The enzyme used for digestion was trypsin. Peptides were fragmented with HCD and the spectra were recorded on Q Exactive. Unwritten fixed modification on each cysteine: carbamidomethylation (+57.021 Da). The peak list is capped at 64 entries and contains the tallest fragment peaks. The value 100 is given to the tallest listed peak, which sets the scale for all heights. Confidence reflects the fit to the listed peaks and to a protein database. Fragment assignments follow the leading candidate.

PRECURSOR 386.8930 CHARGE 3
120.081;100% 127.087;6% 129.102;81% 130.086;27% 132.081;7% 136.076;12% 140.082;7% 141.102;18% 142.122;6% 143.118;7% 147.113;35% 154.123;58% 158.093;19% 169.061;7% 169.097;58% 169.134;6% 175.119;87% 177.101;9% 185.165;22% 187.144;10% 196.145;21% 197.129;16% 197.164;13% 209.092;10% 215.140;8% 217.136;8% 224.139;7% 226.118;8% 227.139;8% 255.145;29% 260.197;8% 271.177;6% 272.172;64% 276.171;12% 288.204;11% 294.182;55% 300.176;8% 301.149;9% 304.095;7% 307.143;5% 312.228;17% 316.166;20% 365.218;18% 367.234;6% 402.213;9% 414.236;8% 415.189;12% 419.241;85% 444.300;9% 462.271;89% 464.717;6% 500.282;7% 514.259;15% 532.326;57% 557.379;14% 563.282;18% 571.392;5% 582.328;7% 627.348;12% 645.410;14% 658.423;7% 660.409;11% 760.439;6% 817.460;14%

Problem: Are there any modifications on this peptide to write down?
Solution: No, none to report.

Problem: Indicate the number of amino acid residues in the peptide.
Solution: 10 residues.

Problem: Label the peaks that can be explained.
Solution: 120.08 F immonium, 175.12 y1, 419.24 y3, 272.17 y2, 532.33 y4, 255.15 y2-NH3, 158.09 y1-NH3, 514.26 b5, 817.46 y7, 645.41 y5, 627.35 b6, 301.15 int KGD, 402.21 y3-NH3, 414.24 int KGDI, 760.44 y6

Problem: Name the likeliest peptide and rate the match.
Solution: VNKGDILFPR
Probability: 0.99

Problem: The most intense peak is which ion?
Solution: m/z 120.081 represents F immonium, namely the immonium ion of phenylalanine.

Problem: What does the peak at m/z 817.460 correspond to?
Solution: m/z 817.460 is labelled y7, which refers to the last 7 residues (GDILFPR), charge 1+.

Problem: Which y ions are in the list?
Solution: y1, y2, y3, y4, y5, y6 and y7.

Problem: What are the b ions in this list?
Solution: b5 and b6.